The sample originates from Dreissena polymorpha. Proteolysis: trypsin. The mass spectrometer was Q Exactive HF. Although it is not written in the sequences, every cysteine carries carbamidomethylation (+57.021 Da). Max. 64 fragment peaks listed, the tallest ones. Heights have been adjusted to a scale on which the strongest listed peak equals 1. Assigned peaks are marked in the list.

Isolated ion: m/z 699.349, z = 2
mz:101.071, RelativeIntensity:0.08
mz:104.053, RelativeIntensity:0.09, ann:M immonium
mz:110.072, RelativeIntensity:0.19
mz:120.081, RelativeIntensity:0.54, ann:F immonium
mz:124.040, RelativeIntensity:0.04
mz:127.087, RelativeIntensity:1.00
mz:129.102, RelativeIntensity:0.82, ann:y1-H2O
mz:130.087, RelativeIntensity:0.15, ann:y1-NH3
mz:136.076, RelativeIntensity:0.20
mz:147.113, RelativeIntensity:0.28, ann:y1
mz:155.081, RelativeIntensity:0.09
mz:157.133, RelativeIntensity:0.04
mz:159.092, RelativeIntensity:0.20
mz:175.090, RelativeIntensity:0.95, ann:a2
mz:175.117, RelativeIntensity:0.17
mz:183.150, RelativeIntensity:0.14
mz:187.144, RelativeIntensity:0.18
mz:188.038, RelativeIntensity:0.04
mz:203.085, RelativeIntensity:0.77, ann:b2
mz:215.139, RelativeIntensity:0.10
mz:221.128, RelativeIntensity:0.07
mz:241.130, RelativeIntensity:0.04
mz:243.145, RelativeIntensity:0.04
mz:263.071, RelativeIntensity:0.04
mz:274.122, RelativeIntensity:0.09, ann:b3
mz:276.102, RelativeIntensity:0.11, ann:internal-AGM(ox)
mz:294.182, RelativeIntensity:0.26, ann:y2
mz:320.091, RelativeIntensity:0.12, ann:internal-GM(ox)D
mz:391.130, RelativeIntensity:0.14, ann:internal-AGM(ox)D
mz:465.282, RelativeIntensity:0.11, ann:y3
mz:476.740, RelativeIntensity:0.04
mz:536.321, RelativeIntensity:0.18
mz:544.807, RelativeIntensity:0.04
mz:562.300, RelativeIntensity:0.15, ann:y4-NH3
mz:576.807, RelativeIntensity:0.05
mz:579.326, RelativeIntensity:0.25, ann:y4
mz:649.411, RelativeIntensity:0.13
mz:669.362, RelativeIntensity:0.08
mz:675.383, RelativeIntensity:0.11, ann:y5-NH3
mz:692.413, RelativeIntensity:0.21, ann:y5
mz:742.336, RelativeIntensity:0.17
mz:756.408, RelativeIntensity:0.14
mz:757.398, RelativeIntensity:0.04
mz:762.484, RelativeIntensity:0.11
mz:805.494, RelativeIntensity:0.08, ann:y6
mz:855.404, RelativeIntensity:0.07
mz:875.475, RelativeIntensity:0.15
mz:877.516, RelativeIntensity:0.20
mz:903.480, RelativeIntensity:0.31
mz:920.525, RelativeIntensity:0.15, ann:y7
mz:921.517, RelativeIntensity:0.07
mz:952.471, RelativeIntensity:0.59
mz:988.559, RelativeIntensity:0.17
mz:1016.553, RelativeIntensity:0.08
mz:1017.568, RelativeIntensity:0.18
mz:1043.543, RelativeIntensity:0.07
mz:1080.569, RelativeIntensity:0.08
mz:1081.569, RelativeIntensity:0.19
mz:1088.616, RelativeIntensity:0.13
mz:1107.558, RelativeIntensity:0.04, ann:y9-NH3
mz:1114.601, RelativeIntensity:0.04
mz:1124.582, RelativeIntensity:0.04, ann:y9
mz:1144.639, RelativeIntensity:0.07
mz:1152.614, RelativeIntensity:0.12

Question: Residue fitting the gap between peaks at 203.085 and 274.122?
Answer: The step is 71.037; alanine (A) has residue mass 71.037 and matches it.

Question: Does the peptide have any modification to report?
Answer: Modified: yes (oxidation on M5 and carbamylation on K10).

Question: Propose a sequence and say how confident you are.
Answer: AMAGM(ox)DLINK(carb)FK
Certainty: 90%

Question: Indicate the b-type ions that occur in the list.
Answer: b2 and b3.

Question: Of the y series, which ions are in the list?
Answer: y1, y2, y3, y4, y5, y6, y7 and y9.

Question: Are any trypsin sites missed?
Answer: No missed sites.